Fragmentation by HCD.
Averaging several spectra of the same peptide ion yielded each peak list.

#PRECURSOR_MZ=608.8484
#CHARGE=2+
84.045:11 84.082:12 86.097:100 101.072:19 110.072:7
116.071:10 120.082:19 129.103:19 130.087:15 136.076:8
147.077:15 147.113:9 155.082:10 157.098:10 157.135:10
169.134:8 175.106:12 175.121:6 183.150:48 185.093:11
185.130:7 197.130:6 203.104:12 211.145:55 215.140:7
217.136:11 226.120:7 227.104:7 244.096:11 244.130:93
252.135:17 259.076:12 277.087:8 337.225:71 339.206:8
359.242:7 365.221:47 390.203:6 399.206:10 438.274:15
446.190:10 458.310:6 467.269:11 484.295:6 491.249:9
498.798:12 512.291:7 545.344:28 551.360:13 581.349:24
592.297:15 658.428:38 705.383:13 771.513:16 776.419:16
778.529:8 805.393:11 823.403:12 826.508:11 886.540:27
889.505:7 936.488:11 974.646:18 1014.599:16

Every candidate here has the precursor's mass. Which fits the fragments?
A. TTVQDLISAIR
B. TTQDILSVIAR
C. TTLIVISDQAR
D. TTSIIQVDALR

(B)
Count of matched b and y ions: 4 for A, 10 for B, 3 for C and 4 for D.

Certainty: near certain
Fragment ions:
ion	m/z
immonium Q-NH3	84.045
immonium L/I	86.097
immonium Q	101.072
a(2)+	175.106
y(1)+	175.121
b(2)-H2O+	185.093
b(2)+	203.104
y(3)+	359.242
b(4)+	446.190
y(4)+	458.310
y(9)-H2O++	498.798
y(5)+	545.344
y(6)+	658.428
y(7)+	771.513
y(8)+	886.540
y(9)+	1014.599